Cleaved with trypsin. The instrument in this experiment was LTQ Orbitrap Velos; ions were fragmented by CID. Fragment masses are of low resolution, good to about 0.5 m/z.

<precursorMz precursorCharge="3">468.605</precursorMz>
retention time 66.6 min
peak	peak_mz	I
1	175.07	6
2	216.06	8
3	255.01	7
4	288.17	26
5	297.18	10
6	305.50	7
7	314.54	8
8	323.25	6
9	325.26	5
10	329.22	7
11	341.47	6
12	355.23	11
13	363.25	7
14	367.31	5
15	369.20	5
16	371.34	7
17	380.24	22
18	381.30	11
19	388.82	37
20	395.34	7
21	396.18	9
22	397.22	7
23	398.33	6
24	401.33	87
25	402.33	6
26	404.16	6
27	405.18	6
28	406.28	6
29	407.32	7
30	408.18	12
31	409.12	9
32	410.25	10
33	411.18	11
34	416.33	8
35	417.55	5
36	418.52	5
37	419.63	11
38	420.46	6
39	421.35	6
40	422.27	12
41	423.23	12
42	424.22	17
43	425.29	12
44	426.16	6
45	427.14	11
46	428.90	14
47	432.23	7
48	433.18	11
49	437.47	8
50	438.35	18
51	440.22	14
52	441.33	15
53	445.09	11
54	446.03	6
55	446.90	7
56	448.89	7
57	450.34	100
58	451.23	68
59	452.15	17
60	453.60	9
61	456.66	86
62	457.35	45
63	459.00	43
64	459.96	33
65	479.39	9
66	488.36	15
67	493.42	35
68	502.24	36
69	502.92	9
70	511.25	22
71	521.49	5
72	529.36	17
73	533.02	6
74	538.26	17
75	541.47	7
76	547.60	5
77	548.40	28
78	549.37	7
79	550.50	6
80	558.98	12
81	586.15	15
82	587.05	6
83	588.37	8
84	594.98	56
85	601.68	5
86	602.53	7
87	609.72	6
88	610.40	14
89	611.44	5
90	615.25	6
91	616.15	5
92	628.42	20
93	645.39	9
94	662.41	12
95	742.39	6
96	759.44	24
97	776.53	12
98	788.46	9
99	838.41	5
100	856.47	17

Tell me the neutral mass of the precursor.
Multiplying (m/z − 1.00728) by 3 gives a neutral mass of 1402.793 Da.

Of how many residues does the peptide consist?
Peptide length = 12 residues.

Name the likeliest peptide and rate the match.
NTLSLVNNFIIR
Chance of being right: 99%

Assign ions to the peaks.
175.07  y1
216.06  b2
288.17  y2
329.22  b3
388.82  y6++
401.33  y3
402.33  y3 iso1
416.33  b4
428.90  b8++
438.35  y7++
493.42  b9-H2O++
502.24  b9++
529.36  b5
538.26  y9++
548.40  y4
549.37  y4 iso1
558.98  b10++
594.98  y10++
610.40  b6-H2O
611.44  b6-H2O iso1
628.42  b6
645.39  y11++ or y5-NH3
662.41  y5
742.39  b7
759.44  y6-NH3
776.53  y6
856.47  b8

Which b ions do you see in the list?
b2, b3, b4, b5, b6, b7, b8, b9 and b10.

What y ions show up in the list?
y1, y2, y3, y4, y5, y6, y7, y9 and y10.

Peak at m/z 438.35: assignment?
The peak at m/z 438.35 is assigned to y7++, which represents the last 7 residues (VNNFIIR), charge 2+.

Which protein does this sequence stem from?
Glycoprotein 2 (GP2, A0A8D1DW76), residues 294 to 305 (other genes whose proteins hold it: 3).